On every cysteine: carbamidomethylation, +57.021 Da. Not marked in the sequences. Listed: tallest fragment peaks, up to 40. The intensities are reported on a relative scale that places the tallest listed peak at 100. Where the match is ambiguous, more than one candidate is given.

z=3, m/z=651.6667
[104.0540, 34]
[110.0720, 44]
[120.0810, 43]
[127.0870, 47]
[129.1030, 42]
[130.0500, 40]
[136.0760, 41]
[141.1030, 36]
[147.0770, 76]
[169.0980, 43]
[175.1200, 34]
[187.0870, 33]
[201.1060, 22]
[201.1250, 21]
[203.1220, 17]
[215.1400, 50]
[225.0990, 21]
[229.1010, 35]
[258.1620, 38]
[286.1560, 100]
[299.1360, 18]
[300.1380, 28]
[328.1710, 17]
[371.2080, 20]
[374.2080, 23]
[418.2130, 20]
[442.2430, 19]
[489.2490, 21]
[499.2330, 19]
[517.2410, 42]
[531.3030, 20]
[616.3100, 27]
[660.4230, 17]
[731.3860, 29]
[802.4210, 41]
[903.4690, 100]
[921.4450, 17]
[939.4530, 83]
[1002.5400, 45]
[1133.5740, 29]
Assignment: VWIPSGGFAVPGVEDAHSK
Confidence in the match: 0.60
Alternative assignments: none
Precursor neutral mass: 1951.978 Da
Assigned peaks: b2 at 286.16, y9 at 939.45, imm H at 110.07, imm F at 120.08, y1-H2O at 129.10, internal PSGGFA at 517.24, a2 at 258.16, y3 at 371.21, y4 at 442.24, internal PSGG at 299.14, y9-H2O at 921.45

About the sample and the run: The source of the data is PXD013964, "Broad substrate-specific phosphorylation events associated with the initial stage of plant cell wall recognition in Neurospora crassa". Species sampled: Neurospora crassa. The sample: strain: FGSC 2489; genotype: wild type; medium: Vogel's salts, pre-grown on 2% sucrose; treatment: D-xylose; dose: 2 mM; time: 2 minute. The enzyme used for digestion was trypsin. Which instrument? Q Exactive.